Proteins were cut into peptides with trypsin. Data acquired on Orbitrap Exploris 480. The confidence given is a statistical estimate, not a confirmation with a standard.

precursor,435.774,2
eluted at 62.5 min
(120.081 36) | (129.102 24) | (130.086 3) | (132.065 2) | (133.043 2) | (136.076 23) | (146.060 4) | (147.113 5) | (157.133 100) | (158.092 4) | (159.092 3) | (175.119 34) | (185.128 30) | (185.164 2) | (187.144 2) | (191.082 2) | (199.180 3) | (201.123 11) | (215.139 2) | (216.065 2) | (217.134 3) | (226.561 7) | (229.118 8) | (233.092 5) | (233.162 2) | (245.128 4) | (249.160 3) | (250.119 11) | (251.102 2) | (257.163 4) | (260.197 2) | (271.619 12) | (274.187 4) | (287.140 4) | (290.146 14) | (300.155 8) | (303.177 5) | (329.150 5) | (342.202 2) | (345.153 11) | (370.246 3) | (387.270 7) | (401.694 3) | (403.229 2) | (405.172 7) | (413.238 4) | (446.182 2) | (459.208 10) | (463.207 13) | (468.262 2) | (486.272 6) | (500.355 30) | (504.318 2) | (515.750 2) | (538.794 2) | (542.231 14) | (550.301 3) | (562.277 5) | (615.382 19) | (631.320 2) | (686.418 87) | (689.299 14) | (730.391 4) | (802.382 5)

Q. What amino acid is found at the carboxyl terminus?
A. R (arginine).

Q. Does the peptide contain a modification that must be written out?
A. No, nothing to report.

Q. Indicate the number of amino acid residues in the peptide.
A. Its length is 8 residues.

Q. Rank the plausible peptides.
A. AIADILVR - 99%

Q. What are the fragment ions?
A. 157.133 (a2), 158.092 (y1-NH3), 175.119 (y1), 185.128 (b2), 201.123 (int. DI-CO), 229.118 (int. DI), 257.163 (y2-NH3), 274.187 (y2), 300.155 (int. IAD), 342.202 (int. DIL), 370.246 (y3-NH3), 387.270 (y3), 413.238 (int. IADI), 500.355 (y4), 615.382 (y5), 686.418 (y6)
Another precursor seems to contribute: NYIDLFHDDR, 3+, precursor 436.54. Ions: 290.146 (y2), 405.172 (y3), 542.231 (y4), 689.299 (y5), 802.382 (y6)